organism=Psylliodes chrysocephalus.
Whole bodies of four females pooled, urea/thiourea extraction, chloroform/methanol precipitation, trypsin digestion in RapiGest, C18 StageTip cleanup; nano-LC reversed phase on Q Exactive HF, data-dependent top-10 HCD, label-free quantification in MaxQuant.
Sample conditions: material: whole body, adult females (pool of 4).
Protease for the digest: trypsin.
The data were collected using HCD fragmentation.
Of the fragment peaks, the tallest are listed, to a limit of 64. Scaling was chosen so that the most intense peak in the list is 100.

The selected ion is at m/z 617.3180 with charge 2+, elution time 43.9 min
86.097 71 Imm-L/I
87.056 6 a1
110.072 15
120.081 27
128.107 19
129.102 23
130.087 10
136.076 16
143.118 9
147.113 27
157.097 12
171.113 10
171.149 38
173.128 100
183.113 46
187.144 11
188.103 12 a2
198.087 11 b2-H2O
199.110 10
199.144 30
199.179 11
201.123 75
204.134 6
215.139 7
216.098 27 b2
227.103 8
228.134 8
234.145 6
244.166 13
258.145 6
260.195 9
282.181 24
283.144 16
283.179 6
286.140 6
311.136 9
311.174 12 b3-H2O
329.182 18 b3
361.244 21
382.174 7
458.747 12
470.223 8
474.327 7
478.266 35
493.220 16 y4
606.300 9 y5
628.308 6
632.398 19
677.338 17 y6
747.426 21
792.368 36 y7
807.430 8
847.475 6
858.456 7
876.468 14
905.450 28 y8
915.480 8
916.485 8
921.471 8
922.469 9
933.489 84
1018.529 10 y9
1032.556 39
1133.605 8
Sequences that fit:
  NTLIDALGC[+57.0215]TR (prob. 99%)
Modified residues: carbamidomethylation on C9; Molecular formula: C50H88N16O18S; Calculated monoisotopic mass: 1232.6183 Da; Precursor mass error: +2.5 ppm; Matched intensity: 22%; Bonds covered: 6 of 10; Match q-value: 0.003; Source protein: Aminopeptidase N (PSYICH_LOCUS12942, A0A9P0GJL7); Position in protein: 878-888